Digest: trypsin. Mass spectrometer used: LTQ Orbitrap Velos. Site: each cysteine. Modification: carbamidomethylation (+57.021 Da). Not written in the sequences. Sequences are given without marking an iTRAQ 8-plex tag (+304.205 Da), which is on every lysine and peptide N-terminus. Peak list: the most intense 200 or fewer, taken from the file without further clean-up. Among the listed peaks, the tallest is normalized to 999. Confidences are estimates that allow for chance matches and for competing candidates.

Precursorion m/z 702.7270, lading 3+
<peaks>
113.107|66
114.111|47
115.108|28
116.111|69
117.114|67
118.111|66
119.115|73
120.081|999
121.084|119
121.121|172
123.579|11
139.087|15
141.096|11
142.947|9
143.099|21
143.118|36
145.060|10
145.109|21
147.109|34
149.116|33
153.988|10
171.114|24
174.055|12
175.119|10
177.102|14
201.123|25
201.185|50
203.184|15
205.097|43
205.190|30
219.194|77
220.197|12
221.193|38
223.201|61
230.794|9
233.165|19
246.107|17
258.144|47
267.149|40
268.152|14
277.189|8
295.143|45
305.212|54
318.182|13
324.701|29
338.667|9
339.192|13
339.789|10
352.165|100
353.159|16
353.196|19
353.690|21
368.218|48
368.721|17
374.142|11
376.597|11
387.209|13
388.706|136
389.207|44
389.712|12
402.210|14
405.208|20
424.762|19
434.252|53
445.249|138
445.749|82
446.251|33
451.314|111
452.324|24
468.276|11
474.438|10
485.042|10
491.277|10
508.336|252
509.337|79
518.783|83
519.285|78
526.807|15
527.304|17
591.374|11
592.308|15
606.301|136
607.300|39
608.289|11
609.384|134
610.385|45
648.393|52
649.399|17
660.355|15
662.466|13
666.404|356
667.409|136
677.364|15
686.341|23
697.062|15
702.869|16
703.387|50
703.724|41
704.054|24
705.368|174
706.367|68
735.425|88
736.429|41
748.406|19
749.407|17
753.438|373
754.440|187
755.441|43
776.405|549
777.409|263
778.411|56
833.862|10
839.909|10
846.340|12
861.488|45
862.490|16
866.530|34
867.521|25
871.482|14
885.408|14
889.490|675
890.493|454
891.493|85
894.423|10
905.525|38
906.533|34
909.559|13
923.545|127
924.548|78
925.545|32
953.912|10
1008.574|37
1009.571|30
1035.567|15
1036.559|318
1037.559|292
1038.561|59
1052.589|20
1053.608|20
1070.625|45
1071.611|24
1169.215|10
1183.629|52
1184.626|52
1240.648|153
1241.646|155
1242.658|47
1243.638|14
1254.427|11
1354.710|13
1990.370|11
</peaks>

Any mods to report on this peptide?
None.

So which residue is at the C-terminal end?
K = lysine.

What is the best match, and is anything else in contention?
EGDVALFFGLSGTGK - very high, 99%

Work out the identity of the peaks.
b6 (889.490), b5 (776.405), b6 iso1 (890.493), y5 (753.438), y4 (666.404), b7 (1036.559), b7 iso1 (1037.559), b5 iso1 (777.409), y2 (508.336), y5 iso1 (754.440), b4 (705.368), reporter ion (121.121), b9 iso1 (1241.646), b9 (1240.648), y4 iso1 (667.409), b3 (606.301), y3 (609.384), y7 (923.545), y1 (451.314), FFG internal (352.165), y5-18 (735.425), b6 iso2 (891.493), y2 iso1 (509.337), y7 iso1 (924.548), reporter ion (119.115), reporter ion (116.111), b4 iso1 (706.367), reporter ion (117.114), reporter ion (113.107), reporter ion (118.111), b7 iso2 (1038.561), b5 iso2 (778.411), whole tag (305.212), b1 (434.252), b8 iso1 (1184.626), y4-18 (648.393), b8 (1183.629), y5-18^2 (368.218), reporter ion (114.111), GLS internal (258.144), b9 iso2 (1242.658), y3 iso1 (610.385), FF internal (295.143), y8 (1070.625), FG internal (205.097), y5 iso2 (755.441), y5-18 iso1 (736.429), FF-28 internal (267.149), b3 iso1 (607.300), y7-18 (905.525), VA-28 internal (143.118), y6 (866.530), y7-18 iso1 (906.533), y7 iso2 (925.545), y4-18^2 (324.701), reporter ion (115.108), LS internal (201.123), VA internal (171.114), y8-18 (1052.589), a5 (748.406), y6-18^2 (424.762), SGT internal (246.107), y8-17^2 (527.304), a5 iso1 (749.407), y4-18 iso1 (649.399), y5-18^2 iso1 (368.721), y8-18^2 (526.807), b6-18 (871.482), FF-28 internal iso1 (268.152), FG-28 internal (177.102), FGL internal (318.182), y3-18 (591.374), SG internal (145.060), b2 (491.277)

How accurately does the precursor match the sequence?
With a calculated m/z of 702.7279, the error comes to -1.3 ppm.